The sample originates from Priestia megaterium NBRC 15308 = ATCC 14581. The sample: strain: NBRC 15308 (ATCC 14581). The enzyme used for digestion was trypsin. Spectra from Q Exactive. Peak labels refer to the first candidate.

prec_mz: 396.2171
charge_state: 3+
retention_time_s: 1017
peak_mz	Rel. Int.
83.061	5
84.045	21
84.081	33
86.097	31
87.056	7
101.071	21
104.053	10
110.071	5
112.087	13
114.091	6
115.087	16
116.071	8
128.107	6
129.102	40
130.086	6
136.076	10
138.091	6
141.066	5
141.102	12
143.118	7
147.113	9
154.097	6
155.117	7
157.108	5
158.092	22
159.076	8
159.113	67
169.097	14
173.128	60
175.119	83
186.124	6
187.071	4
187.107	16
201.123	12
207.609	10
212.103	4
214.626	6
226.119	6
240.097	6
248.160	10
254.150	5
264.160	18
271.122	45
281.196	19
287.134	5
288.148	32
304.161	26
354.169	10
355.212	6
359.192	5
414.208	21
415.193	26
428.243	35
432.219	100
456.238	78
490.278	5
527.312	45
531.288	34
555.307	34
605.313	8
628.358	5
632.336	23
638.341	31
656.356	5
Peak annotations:
- 175.119: y1 +R
- 304.161: y2 +E
- 432.219: y3 +Q
- 531.288: y4 +V
- 632.336: y5 +T
- 288.148: b2 +MR
- 456.238: b4 +PA
- 555.307: b5 +V
- 656.356: b6 +T
- 157.108: y1-H2O
- 158.092: y1-NH3
- 287.134: y2-NH3
- 414.208: y3-H2O
- 415.193: y3-NH3
- 207.609: y3-H2O++
- 271.122: b2-NH3
- 638.341: b6-H2O
- 428.243: a4
- 527.312: a5
- 628.358: a6
- 141.102: int(PA-CO)
- 169.097: int(PA)
- 173.128: int(VT-CO)
- 201.123: int(VT)
- 84.045: immonium E-H2O
- 101.071: immonium Q
- 104.053: immonium M
- 112.087: immonium R-NH3
Call: MRPAVTVQER
Confidence in the match: 99%
Calculated mass: 1185.6288 Da | Intensity explained: 66% | Backbone bonds with an ion: 7 of 9 | Protein match: Homocysteine S-methyltransferase family protein (BG04_3589, A0A0B6AR24)